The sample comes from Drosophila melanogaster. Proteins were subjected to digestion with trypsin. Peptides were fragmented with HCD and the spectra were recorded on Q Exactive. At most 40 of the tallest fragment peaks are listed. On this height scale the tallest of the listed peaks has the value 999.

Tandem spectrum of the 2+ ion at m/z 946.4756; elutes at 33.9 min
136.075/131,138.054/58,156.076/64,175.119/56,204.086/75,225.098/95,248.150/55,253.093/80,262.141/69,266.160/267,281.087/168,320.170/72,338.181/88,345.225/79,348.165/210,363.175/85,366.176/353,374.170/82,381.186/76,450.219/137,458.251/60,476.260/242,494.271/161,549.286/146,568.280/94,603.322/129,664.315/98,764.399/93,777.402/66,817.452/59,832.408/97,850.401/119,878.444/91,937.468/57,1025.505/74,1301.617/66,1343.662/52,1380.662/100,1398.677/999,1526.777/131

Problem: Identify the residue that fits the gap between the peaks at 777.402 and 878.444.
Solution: The gap comes to 101.042. The residue that fits is threonine (T), residue mass 101.048.

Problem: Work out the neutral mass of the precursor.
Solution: Taking the proton mass 1.00728 off the m/z and then multiplying by 2 gives 1890.937 Da.

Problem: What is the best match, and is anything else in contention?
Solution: LN[Deamidated]HKPFEFTLDVTSDK
Est. probability: 95%

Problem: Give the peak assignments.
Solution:
y2: 262.141
y4: 450.219
y5: 549.286
y6: 664.315
y7: 777.402
y8: 878.444
y9: 1025.505
y11: 1301.617
y12: 1398.677
y13: 1526.777
y14++: 832.408
b3: 366.176
b4: 494.271
b11: 1343.662
y12-H2O: 1380.662
b3-H2O: 348.165
b4-H2O: 476.260
b7-NH3: 850.401
a3: 338.181
p-H2O++: 937.468
internal N[Deamidated]H-CO: 225.098
internal N[Deamidated]H: 253.093
internal HK: 266.160
internal PFE: 374.170
internal N[Deamidated]HK: 381.186

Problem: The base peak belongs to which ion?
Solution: It is y12 at m/z 1398.677: the last 12 residues (PFEFTLDVTSDK), charge 1+.

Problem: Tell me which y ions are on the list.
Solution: y2, y4, y5, y6, y7, y8, y9, y11, y12, y13 and y14.

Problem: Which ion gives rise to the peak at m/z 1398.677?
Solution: The peak at m/z 1398.677 is the ion y12, which here means the last 12 residues (PFEFTLDVTSDK), charge 1+.